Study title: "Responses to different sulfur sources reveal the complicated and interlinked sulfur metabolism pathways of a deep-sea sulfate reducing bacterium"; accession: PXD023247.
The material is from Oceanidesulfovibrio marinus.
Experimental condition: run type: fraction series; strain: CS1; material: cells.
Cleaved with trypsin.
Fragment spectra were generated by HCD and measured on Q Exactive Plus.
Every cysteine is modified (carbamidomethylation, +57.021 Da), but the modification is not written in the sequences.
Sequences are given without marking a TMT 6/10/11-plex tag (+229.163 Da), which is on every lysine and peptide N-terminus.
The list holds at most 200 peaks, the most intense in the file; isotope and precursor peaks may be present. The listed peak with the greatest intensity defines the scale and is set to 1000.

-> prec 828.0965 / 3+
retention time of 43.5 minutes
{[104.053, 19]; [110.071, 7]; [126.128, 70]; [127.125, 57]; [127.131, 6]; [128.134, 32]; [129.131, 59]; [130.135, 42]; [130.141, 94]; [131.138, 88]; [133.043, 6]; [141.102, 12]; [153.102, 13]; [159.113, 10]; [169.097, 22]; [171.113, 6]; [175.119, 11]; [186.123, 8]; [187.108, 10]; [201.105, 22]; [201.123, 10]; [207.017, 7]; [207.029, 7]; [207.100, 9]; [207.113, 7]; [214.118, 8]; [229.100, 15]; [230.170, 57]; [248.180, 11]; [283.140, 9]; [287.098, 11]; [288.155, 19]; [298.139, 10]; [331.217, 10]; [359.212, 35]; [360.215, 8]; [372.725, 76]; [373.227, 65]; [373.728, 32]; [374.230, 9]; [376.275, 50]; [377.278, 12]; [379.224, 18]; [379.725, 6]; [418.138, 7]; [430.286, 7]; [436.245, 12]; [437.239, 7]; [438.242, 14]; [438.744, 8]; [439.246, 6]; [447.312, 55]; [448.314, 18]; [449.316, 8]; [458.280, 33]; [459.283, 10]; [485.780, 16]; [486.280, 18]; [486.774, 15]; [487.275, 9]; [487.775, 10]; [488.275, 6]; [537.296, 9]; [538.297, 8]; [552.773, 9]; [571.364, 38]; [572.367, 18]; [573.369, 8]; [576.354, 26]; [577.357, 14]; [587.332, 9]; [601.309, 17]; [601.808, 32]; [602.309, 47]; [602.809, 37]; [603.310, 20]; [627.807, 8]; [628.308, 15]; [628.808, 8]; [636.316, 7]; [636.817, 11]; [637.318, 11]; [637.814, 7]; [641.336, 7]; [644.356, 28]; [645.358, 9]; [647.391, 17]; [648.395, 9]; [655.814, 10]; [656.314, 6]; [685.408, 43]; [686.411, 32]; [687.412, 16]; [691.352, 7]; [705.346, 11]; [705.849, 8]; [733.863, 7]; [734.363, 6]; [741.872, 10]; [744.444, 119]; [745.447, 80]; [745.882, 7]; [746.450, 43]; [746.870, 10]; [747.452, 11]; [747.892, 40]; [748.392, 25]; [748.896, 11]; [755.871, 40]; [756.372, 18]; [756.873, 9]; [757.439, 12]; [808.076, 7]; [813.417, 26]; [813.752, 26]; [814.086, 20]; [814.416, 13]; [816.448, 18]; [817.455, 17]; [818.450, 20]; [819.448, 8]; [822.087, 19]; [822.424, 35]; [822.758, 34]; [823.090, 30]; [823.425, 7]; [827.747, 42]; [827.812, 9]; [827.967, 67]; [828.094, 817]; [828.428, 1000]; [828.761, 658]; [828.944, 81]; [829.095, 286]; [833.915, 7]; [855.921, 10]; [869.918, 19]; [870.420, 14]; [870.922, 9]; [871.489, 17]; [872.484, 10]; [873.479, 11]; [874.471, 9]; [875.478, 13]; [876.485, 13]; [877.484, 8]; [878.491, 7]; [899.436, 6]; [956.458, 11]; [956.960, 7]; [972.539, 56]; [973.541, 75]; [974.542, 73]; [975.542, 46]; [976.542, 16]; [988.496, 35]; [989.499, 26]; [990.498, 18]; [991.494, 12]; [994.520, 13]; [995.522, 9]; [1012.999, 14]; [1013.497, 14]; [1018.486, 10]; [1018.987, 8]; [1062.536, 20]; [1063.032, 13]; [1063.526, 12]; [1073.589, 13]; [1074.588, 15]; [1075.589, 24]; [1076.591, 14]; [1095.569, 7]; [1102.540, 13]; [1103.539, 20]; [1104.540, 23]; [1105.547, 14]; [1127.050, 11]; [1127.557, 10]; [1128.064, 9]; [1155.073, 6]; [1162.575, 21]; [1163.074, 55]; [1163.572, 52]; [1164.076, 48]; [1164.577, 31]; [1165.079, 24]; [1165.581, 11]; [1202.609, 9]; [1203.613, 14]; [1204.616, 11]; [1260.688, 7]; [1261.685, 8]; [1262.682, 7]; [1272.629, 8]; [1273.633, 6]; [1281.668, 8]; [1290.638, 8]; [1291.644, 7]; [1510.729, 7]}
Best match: no peptide assigned
Observed mass: 2481.268 Da